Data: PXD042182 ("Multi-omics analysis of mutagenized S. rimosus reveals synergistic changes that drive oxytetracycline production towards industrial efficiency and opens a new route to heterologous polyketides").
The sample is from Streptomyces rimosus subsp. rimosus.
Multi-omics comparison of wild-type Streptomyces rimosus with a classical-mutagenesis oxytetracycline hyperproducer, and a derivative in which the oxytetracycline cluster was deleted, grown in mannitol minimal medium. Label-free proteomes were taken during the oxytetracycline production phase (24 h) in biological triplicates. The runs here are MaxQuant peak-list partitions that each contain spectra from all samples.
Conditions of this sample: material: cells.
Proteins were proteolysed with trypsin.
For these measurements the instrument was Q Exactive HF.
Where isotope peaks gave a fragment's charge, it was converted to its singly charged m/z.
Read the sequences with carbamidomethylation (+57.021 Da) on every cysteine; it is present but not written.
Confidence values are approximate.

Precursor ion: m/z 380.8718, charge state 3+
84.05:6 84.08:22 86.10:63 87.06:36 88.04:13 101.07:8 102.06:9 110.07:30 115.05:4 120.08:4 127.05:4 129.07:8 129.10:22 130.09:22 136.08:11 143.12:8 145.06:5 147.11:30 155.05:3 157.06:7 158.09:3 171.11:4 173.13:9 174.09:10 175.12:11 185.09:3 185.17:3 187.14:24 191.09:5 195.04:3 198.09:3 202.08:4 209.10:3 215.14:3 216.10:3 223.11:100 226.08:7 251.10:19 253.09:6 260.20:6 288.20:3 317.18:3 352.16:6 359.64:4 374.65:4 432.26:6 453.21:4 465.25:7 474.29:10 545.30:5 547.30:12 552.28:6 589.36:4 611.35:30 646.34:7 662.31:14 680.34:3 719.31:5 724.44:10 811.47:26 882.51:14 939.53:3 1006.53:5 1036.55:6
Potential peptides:
1. NSGASLHDVIK 99%
Modifications: none | Precursor error: +0.1 ppm | Explained intensity: 50% | Protein match: 30S ribosomal protein S13 (rpsM2, A0ABY3ZCX6) | Location: 34-44 | Order not shown by the fragments: N1-S2, D8-V9
Fragment matches:
84.08	K-NH3 immonium
86.10	L/I immonium
87.06	a1+
88.04	D immonium
110.07	H immonium
129.10	y1-H2O+
130.09	y1-NH3+
147.11	y1+
174.09	a2+
198.09	internal SGA-H2O
202.08	b2+
216.10	internal SGA
260.20	y2+
352.16	internal HDV
453.21	internal SLHD
465.25	internal LHDV
474.29	y4+
611.35	y5+
724.44	y6+
811.47	y7+
882.51	y8+
939.53	y9+